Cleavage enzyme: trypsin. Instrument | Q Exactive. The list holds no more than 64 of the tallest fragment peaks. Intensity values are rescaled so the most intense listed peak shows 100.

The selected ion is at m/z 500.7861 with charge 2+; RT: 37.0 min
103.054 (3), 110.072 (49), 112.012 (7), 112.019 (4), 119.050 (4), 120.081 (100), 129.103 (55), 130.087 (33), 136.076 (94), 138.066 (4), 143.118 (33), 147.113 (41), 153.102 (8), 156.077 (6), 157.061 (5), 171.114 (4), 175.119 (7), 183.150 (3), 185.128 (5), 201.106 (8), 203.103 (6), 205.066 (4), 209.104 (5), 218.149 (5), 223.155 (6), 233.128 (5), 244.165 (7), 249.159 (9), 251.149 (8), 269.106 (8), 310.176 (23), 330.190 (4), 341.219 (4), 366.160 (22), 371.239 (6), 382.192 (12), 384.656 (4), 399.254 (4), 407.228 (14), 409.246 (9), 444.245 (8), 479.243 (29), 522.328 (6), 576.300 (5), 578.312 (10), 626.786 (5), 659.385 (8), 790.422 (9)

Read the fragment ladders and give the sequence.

The 2+ precursor ion, m/z 500.7861, has neutral mass 999.558 Da.

The y ions, taken from the C-terminus, build up from water plus a proton (19.018):
y1 147.113: +128.095 = K
y2 310.176: +163.063 = Y
y3 409.246: +99.070 = V
y4 522.328: +113.082 = L/I
y5 659.385: +137.057 = H
y6 790.422: +131.037 = M
Delta mass, final y ion to intact peptide (MH+): 210.14 = perhaps L/I + P (order unknown)

What the steps support is <gap 210.14>MHLVYK; they leave the rest open. L stands for leucine or isoleucine, which have the same mass.

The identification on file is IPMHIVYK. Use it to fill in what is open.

The gap of 210.14 is IP, calculated 210.137.
Calculated mass 999.558 Da; observed 999.558 Da.

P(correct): 99%
Ions assigned: 110.072 = H immonium; 129.103 = y1-H2O; 130.087 = y1-NH3; 136.076 = Y immonium; 147.113 = y1; 183.150 = a2; 223.155 = int HI-CO; 251.149 = int HI; 269.106 = int MH; 310.176 = y2; 366.160 = int PMH; 382.192 = int MHI; 409.246 = y3; 444.245 = y7++; 479.243 = b4; 522.328 = y4; 578.312 = int PMHIV; 659.385 = y5; 790.422 = y6